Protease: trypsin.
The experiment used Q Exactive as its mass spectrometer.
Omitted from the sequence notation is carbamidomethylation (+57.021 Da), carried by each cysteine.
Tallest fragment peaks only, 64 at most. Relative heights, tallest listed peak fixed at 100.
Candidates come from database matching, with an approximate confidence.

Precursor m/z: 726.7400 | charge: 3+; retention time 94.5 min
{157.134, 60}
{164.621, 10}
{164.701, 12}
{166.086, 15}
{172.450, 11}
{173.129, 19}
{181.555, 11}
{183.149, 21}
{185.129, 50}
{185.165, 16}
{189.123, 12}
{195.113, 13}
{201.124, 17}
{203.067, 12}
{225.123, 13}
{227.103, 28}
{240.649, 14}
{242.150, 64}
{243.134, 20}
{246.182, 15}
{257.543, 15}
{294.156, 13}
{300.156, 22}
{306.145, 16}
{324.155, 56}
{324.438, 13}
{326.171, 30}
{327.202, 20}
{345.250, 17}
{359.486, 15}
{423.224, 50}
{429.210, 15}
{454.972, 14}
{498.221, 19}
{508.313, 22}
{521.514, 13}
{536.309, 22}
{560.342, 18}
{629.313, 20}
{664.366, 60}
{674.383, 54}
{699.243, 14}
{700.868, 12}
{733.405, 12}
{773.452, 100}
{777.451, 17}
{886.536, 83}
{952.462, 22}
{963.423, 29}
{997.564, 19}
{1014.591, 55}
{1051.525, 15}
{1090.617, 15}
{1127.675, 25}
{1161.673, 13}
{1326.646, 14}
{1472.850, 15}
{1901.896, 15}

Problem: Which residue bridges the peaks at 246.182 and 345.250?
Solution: A difference of 99.068 is observed; it matches valine (V), residue mass 99.068.

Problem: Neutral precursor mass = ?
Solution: 2177.198 Da, i.e. (m/z − 1.00728) × 3.

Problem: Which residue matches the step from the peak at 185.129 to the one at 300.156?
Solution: A gap of 115.027 fits aspartate (D), residue mass 115.027.

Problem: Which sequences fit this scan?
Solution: LADSIEPPEVLQIVNSQVVK (confidence 99%)

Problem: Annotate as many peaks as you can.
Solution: y2 +VK 246.18; y3 +V 345.25; y3++ 173.13; y5 +SQ 560.34; y6 +N 674.38; y7 +V 773.45; y8 +I 886.54; y9 +Q 1014.59; y10 +L 1127.68; b2 +LA 185.13; b3 +D 300.16; b6 +SIE 629.31; b9 +PPE 952.46; b10 +V 1051.53; y9-NH3 997.56; a2 157.13; PP internal 195.11; SI internal 201.12; DS internal 203.07; IE-H2O internal 225.12; EP internal 227.10; LQ internal 242.15; IE internal 243.13; EPP-H2O internal 306.15; EPP internal 324.16; PEV internal 326.17; IVN internal 327.20; PPEV internal 423.22; VNSQ internal 429.21; PPEVL internal 536.31; PPEVLQ internal 664.37

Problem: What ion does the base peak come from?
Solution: The ion y7 accounts for m/z 773.452: the last 7 residues (VNSQVVK), charge 1+.